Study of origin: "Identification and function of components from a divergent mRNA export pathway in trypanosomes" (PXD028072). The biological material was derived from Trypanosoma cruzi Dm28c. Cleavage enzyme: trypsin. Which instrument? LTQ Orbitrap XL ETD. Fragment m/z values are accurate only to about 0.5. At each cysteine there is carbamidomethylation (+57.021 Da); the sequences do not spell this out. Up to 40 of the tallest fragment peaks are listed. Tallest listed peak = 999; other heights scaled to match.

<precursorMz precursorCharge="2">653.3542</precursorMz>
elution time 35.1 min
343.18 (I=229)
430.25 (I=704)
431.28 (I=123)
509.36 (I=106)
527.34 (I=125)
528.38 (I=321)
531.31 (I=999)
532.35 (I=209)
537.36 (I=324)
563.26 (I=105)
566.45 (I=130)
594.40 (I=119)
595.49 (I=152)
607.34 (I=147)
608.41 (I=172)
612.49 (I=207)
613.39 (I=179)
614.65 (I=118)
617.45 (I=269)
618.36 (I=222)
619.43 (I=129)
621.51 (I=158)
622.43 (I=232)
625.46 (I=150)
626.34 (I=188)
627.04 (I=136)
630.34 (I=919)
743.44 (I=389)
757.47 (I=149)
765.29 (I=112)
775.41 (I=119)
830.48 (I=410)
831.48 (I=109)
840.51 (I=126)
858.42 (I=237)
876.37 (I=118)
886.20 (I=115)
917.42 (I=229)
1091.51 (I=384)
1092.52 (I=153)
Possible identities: {"ITSSSSIVTSPAR": 0.99}
Modifications: none | Calculated mass: 1304.6936 Da | Mass error: +0.2 ppm | Backbone bonds with an ion: 8 of 12 | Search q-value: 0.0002 | Residues the ladder does not order: I1-T2, P11-R13
Assigned peaks: 343.18 (y3) | 430.25 (y4) | 431.28 (y4 iso1) | 531.31 (y5) | 532.35 (y5 iso1) | 537.36 (y11-H2O^2+) | 563.26 (b6) | 630.34 (y6) | 743.44 (y7) | 757.47 (b8-H2O) | 775.41 (b8) | 830.48 (y8) | 831.48 (y8 iso1) | 858.42 (b9-H2O) | 876.37 (b9) | 917.42 (y9) | 1091.51 (y11) | 1092.52 (y11 iso1)